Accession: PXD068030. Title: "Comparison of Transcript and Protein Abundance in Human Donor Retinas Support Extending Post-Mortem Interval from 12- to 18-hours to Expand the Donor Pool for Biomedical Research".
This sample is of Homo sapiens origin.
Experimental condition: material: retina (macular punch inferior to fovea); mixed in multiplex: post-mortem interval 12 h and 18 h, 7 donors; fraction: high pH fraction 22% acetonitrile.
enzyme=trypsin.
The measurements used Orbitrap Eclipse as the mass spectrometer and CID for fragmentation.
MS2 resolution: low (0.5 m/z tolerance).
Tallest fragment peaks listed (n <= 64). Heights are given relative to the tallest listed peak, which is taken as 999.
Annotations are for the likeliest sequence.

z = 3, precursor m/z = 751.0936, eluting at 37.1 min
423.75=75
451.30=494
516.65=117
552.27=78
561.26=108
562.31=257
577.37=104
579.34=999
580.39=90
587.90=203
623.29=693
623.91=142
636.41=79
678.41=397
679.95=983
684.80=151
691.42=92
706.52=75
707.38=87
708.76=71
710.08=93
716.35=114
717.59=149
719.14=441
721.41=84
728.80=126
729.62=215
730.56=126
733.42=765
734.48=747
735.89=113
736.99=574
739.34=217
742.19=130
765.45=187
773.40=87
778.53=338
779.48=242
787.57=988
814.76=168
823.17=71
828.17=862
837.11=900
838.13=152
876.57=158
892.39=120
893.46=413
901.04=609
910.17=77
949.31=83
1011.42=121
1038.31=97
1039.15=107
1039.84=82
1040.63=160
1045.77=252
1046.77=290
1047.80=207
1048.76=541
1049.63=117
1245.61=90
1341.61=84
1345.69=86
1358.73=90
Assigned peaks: 451.30 = y1, 579.34 = y2, 678.41 = y3, 779.48 = y4, 893.46 = y5, 910.17 = y14++, 423.75 = b4++, 516.65 = b6++, 552.27 = b7++, 587.90 = b8++, 1245.61 = b9, 623.29 = b9++, 1358.73 = b10, 679.95 = b10++, 736.99 = b11++, 787.57 = b12++, 837.11 = b13++, 901.04 = b14++, 562.31 = y2-NH3, 823.17 = y13-H2O++, 778.53 = b12-H2O++, 561.26 = a2 or y2-H2O, 580.39 = y2 13C
Leading candidate: [TMTpro]-QRQEGEAAALNTVQK[TMTpro]
Assignment confidence: 99%
Mods: a TMTpro tag on the N-terminus and a TMTpro tag on K15
Elemental formula: C83[13C]14H165N25[15N]4O31
Mass error: +0.5 ppm
Share of listed intensity explained: 52%
Cleavages seen: 11 of 14
Protein: Rootletin (CROCC, Q5TZA2)
Precursor neutral mass: 2250.259 Da